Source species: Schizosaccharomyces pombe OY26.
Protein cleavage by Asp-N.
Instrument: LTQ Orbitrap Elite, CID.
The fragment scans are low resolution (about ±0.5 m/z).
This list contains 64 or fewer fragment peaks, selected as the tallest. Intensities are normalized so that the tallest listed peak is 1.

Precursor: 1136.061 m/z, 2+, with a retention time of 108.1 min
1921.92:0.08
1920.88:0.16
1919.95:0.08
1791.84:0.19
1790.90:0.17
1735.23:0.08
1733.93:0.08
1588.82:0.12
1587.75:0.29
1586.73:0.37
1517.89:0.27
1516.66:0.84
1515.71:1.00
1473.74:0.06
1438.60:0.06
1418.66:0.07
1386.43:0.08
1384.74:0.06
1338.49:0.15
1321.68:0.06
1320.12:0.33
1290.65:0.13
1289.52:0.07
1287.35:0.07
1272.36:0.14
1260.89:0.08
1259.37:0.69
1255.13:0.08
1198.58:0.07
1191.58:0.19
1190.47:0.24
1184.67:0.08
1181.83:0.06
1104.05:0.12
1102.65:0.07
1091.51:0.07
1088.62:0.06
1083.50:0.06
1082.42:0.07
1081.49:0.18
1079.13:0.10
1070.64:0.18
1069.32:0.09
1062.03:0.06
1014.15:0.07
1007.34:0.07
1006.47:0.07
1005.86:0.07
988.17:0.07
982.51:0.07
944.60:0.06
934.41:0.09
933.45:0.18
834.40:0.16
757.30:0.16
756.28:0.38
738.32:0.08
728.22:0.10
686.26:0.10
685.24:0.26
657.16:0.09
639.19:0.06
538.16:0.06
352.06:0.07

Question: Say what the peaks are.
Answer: 834.40 [y8] | 933.45 [y9] | 1190.47 [y11] | 1289.52 [y12] | 1418.66 [y13] | 1515.71 [y14] | 1586.73 [y15] | 1733.93 [y16] | 1790.90 [y17] | 1919.95 [y18] | 352.06 [b3] | 538.16 [b5] | 685.24 [b6] | 756.28 [b7] | 982.51 [b9] | 1081.49 [b10] | 1338.49 [b12] | 1070.64 [b20++] | 1102.65 [y10-NH3] | 738.32 [b7-H2O] | 657.16 [a6] | 728.22 [a7] | 686.26 [b6 isotope] | 757.30 [b7 isotope] | 934.41 [y9 isotope] | 1082.42 [b10 isotope] | 1191.58 [y11 isotope] | 1516.66 [y14 isotope] | 1587.75 [y15 isotope] | 1791.84 [y17 isotope]

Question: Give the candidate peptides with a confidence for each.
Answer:
* DHVEGFAPEVAWVTRAGTSEL (99%)

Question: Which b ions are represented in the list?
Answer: b3, b5, b6, b7, b9, b10, b12 and b20.

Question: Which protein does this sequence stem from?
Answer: Putative proline--tRNA ligase C19C7.06 (prs1, O60155), residues 283 to 303.